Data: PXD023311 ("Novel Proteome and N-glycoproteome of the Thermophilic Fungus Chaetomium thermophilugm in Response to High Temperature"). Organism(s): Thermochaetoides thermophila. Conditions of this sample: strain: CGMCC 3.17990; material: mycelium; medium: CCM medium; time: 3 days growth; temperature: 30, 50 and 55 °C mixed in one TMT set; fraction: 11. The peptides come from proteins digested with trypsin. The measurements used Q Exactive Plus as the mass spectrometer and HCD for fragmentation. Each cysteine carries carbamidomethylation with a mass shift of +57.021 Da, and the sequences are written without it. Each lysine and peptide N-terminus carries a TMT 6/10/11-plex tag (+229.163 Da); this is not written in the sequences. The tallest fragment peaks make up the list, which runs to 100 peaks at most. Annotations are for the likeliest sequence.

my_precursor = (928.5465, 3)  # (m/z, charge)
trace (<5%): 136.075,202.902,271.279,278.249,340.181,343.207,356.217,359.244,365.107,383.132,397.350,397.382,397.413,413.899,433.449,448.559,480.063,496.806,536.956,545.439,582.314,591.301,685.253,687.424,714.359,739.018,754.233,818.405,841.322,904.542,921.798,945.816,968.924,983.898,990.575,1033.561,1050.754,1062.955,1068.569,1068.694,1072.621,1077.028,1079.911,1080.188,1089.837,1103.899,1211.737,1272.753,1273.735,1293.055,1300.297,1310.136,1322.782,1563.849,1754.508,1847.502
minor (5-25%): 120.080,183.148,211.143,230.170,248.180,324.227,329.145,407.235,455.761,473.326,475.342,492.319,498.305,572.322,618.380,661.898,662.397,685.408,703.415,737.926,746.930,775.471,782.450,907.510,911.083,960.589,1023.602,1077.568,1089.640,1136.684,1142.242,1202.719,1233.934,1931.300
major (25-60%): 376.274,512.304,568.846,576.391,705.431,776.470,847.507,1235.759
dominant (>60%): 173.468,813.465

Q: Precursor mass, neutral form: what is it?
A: The m/z less the proton mass (1.00728), all multiplied by 3, is 2782.618 Da.

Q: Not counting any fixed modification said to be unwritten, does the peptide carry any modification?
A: No, none to report.

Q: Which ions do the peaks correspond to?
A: y1 +K 376.274; y2 +V 475.342; y3 +T 576.391; y4 +E 705.431; y5 +A 776.470; y6 +A 847.507; y7 +L 960.589; y8 +E 1089.640; y9 +I 1202.719; b3 +ENV 572.322; b4 +L 685.408; b5 +Q 813.465; b7 +PL 1023.602; b8 +L 1136.684; b9 +V 1235.759; b10 +S 1322.782; y1-17 359.244; y4-18 687.424; int PL-28 183.148; int PL 211.143; int PLL 324.227; int IEL 356.217; intact tag 230.170

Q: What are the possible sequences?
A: {"ENVLQPLLVSTSAIELAAETVK": 0.90}

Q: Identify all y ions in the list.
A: y1, y2, y3, y4, y5, y6, y7, y8 and y9.